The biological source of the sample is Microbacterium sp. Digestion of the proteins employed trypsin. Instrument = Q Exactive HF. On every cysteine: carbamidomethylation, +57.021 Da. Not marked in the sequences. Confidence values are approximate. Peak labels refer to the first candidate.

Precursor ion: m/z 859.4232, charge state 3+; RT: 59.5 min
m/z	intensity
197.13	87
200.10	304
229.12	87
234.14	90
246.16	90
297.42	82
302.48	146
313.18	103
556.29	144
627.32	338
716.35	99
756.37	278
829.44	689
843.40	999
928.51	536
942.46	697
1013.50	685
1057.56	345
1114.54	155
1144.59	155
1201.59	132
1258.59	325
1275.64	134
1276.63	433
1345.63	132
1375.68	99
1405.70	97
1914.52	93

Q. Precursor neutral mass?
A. Neutral mass = 3 × (m/z − 1.00728) = 2575.248 Da.

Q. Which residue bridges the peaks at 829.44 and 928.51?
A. The gap comes to 99.07. The residue that fits is valine (V), residue mass 99.07.

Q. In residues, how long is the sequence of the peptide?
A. Length: 24 residues.

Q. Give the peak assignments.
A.
229.12,internal VE
246.16,y2+
556.29,y4+
627.32,y5+
716.35,b6+
756.37,y6+
829.44,b7+
843.40,y7+
928.51,b8+
942.46,y8+
1013.50,y9+
1057.56,b9+
1114.54,y10+
1144.59,b10+
1201.59,y11+
1258.59,y12+
1345.63,y13+
1375.68,b13+

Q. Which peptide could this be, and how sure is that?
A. IREDTTLVESSSGSTAVSEAYFAR
Est. probability: 99%

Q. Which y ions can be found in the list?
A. y2, y4, y5, y6, y7, y8, y9, y10, y11, y12 and y13.

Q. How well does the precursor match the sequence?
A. m/z calculated: 859.4207. Resulting error: +2.9 ppm.